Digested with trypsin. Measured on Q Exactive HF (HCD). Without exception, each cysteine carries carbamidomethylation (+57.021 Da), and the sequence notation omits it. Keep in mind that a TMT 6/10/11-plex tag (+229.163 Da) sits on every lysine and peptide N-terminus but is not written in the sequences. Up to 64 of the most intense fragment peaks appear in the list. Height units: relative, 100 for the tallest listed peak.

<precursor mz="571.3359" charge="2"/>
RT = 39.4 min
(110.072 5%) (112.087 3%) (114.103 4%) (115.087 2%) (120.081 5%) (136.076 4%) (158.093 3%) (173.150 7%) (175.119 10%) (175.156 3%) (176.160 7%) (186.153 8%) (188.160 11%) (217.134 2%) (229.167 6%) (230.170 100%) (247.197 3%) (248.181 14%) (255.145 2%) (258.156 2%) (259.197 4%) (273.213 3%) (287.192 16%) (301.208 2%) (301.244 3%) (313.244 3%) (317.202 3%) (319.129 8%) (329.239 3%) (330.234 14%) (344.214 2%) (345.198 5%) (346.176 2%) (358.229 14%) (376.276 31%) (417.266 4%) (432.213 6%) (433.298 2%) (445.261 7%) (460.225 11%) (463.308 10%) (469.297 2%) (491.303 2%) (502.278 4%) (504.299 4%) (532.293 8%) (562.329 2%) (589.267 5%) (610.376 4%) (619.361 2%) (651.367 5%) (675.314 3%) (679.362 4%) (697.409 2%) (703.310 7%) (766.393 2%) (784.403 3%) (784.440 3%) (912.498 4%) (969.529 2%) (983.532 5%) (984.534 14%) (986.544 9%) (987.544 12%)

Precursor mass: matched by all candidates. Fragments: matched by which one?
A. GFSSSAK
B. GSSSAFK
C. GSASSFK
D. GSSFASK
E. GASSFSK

Candidate E: GASSFSK.

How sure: almost certain
Peak labels:
mz,ion
120.081,imm. F
230.170,cleaved tag
259.197,a1
287.192,b1
330.234,a2
358.229,b2
376.276,y1
417.266,a3
445.261,b3
463.308,y2
504.299,a4
532.293,b4
562.329,precursor-H2O²⁺
610.376,y3
651.367,a5
679.362,b5
697.409,y4
766.393,b6
784.440,y5